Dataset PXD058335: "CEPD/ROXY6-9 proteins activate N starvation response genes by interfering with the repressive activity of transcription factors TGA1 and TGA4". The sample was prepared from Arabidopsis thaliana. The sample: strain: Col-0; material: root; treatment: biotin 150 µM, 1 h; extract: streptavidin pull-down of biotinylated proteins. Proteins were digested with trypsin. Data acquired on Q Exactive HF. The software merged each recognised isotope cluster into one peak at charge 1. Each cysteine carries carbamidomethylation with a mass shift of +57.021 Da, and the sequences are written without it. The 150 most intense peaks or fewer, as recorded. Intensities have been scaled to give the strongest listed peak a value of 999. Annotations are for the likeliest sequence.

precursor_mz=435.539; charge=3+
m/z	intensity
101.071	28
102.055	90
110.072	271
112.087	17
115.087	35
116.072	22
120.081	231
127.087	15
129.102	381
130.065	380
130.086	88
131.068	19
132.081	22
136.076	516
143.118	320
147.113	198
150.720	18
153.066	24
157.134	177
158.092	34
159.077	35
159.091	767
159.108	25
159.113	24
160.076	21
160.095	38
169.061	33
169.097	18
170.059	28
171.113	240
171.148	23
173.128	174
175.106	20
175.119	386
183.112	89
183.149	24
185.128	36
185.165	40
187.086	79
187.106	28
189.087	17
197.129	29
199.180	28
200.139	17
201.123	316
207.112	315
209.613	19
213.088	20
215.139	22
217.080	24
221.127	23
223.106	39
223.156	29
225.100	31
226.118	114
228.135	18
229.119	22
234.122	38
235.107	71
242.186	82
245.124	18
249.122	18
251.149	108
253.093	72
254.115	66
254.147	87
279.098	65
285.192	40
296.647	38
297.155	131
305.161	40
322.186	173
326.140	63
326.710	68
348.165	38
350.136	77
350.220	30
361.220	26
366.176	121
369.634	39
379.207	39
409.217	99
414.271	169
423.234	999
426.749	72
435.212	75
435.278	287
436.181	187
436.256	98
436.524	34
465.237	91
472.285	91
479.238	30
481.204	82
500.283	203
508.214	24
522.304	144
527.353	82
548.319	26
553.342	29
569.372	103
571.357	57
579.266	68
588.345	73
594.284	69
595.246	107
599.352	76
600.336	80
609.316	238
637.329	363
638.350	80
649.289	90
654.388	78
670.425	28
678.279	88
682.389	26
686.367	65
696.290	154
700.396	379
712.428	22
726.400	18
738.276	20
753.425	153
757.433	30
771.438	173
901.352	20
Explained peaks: 175.119 y(1), 322.186 y(2), 423.234 y(3), 609.316 y(4), 305.161 y(4)^2+, 229.119 b(2), 366.176 b(3), 481.204 b(4), 595.246 b(5), 696.290 b(6), 158.092 y(1)-NH3, 296.647 y(4)-NH3^2+, 348.165 b(3)-H2O, 678.279 b(6)-H2O, 201.123 a(2), 110.072 immonium H, 112.087 immonium R-NH3, 120.081 immonium F, 159.091 immonium W
Best match: DIHDNTWTFR
Confidence: very high
Matched intensity: 31%
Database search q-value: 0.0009
Measured neutral mass: 1303.595 Da